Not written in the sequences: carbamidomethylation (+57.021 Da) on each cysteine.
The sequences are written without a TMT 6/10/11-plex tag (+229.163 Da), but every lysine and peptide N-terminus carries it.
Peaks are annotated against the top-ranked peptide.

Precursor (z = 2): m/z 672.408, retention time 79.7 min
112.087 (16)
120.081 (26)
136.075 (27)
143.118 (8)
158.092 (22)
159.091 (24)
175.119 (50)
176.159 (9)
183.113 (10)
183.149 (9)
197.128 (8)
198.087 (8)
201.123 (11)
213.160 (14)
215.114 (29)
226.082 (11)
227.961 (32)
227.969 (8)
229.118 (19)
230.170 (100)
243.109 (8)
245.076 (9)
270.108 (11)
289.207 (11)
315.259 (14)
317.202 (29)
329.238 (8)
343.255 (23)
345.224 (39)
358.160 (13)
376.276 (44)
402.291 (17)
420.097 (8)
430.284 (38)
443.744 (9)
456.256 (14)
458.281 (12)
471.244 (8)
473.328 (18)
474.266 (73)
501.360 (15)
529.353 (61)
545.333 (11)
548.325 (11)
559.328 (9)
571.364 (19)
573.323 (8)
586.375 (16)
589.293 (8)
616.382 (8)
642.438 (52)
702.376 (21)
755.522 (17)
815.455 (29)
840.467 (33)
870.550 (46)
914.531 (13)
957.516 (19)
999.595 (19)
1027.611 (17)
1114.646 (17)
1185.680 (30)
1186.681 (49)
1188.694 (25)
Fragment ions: 175.12 y1 +R | 345.22 y3 +LG | 474.27 y4 +E | 589.29 y5 +D | 702.38 y6 +I | 815.46 y7 +I | 914.53 y8 +V | 1027.61 y9 +L | 317.20 b1 +S | 430.28 b2 +L | 529.35 b3 +V | 642.44 b4 +I | 755.52 b5 +I | 870.55 b6 +D | 999.60 b7 +E | 158.09 y1-NH3 | 215.11 y2-NH3 | 456.26 y4-H2O | 289.21 a1 | 402.29 a2 | 501.36 a3 | 201.12 internal-ID-CO | 213.16 internal-LV | 229.12 internal-ID | 245.08 internal-DE | 358.16 internal-IDE | 471.24 internal-IIDE | 112.09 Imm-R-NH3 | 230.17 cleaved tag
Top hit: SLVIIDELGR - tentative; SLVLLDELGR - tentative

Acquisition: Organism of origin: Drosophila melanogaster. The sample: material: embryos; time: 18-24 h after egg laying; extract: anti-HA immunoprecipitation; mixed conditions: BRWD3-HA IP and Oregon-R control IP, 3 replicates each. Digestion: trypsin. Recorded with HCD fragmentation (instrument: Orbitrap Fusion).